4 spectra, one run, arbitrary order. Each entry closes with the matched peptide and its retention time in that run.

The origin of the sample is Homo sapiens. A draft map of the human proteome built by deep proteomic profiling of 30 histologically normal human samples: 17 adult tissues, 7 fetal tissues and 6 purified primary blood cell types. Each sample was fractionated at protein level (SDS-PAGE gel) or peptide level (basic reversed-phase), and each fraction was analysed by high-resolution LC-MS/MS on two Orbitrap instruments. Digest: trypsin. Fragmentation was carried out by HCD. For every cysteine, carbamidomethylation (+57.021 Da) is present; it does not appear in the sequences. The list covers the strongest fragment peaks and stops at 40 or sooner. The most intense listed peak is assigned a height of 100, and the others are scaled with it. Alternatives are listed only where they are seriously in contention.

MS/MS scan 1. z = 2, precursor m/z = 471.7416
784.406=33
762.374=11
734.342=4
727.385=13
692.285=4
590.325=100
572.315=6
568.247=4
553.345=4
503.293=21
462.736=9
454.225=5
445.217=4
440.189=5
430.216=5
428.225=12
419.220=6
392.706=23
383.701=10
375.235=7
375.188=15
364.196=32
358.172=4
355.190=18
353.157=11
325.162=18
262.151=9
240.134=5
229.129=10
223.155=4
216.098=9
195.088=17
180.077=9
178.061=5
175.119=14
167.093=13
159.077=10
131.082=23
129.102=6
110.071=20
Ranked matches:
* SAGHSQISR - 99%
Ion assignments: 110.07 -> H immonium | 131.08 -> a2 | 159.08 -> b2 | 167.09 -> int(GH-CO) | 175.12 -> y1 | 195.09 -> int(GH) | 216.10 -> b3 | 262.15 -> y2 | 325.16 -> a4 | 353.16 -> b4 | 355.19 -> y6-H2O(2+) | 364.20 -> y6(2+) | 375.24 -> y3 | 383.70 -> y7-H2O(2+) | 392.71 -> y7(2+) | 419.22 -> y8-H2O(2+) | 428.23 -> y8(2+) | 440.19 -> b5 | 462.74 -> parent-H2O(2+) | 503.29 -> y4 | 568.25 -> b6 | 572.32 -> y5-H2O | 590.33 -> y5 | 727.39 -> y6 | 784.41 -> y7
Recorded at 10.0 min

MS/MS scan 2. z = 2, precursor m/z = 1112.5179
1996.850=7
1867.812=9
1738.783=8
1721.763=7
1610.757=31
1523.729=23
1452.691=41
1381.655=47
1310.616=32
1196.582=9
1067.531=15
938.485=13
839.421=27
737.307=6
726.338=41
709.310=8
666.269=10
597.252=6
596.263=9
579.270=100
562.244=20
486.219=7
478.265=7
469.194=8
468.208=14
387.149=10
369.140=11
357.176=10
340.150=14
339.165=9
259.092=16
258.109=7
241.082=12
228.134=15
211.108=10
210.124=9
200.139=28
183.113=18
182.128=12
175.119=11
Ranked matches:
* QVEEQSAAANEEVLFPFCR - 99%
Ion assignments: 175.12 -> y1 | 200.14 -> a2 | 210.12 -> b2-H2O | 211.11 -> b2-NH3 | 228.13 -> b2 | 241.08 -> int(EE-H2O) | 258.11 -> int(EQ) | 259.09 -> int(EE) | 339.17 -> b3-H2O | 340.15 -> b3-NH3 | 357.18 -> b3 | 369.14 -> int(EEQ-H2O) | 387.15 -> int(EEQ) | 468.21 -> b4-H2O | 469.19 -> b4-NH3 | 486.22 -> b4 | 562.24 -> y4-NH3 | 579.27 -> y4 | 596.26 -> b5-H2O | 597.25 -> b5-NH3 | 709.31 -> y5-NH3 | 726.34 -> y5 | 839.42 -> y6 | 938.49 -> y7 | 1067.53 -> y8 | 1196.58 -> y9 | 1310.62 -> y10 | 1381.66 -> y11 | 1452.69 -> y12 | 1523.73 -> y13 | 1610.76 -> y14
Recorded at 74.8 min

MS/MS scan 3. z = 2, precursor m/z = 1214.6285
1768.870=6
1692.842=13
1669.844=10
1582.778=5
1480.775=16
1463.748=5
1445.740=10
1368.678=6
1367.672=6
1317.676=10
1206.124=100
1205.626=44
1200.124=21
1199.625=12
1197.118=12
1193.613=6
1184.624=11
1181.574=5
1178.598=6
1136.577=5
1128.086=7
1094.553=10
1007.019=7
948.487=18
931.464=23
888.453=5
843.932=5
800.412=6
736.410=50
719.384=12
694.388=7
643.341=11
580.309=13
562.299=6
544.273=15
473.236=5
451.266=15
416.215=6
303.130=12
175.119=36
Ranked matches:
* SSQIGAVVSHQSSVIPDREYLR - 99%
Ion assignments: 175.12 -> y1 | 303.13 -> b3 | 416.22 -> b4 | 451.27 -> y3 | 473.24 -> b5 | 544.27 -> b6 | 562.30 -> y4-H2O | 580.31 -> y4 | 643.34 -> b7 | 719.38 -> y5-NH3 | 736.41 -> y5 | 800.41 -> y13(2+) | 843.93 -> y14(2+) | 931.46 -> y7-NH3 | 948.49 -> y7 | 1094.55 -> b11 | 1205.63 -> parent-H2O(2+) | 1206.12 -> parent-NH3(2+) | 1317.68 -> y11-NH3 | 1445.74 -> y12-NH3 | 1463.75 -> b15-NH3 | 1480.78 -> b15 | 1669.84 -> y14-NH3 | 1692.84 -> b17
Recorded at 54.0 min

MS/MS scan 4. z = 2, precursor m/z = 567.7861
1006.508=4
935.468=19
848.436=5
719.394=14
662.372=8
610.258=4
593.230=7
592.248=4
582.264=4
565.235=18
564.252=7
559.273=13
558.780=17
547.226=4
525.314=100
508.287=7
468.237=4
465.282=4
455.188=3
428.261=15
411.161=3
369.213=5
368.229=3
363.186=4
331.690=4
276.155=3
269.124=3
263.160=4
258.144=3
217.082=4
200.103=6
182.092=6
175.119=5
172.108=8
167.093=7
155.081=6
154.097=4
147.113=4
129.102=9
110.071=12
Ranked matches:
* QASEGHPPVGR - 99%
Ion assignments: 110.07 -> H immonium | 172.11 -> a2 | 175.12 -> y1 | 182.09 -> b2-H2O | 200.10 -> b2 | 217.08 -> int(SE) | 263.16 -> y5(2+) | 269.12 -> b3-H2O | 331.69 -> y6(2+) | 411.16 -> int(SEGH) | 428.26 -> y4 | 455.19 -> b5-H2O | 468.24 -> y9(2+) | 508.29 -> y5-NH3 | 525.31 -> y5 | 558.78 -> parent-H2O(2+) | 559.27 -> parent-NH3(2+) | 582.26 -> a6 | 592.25 -> b6-H2O | 593.23 -> b6-NH3 | 610.26 -> b6 | 662.37 -> y6 | 719.39 -> y7 | 848.44 -> y8 | 935.47 -> y9 | 1006.51 -> y10
Recorded at 15.1 min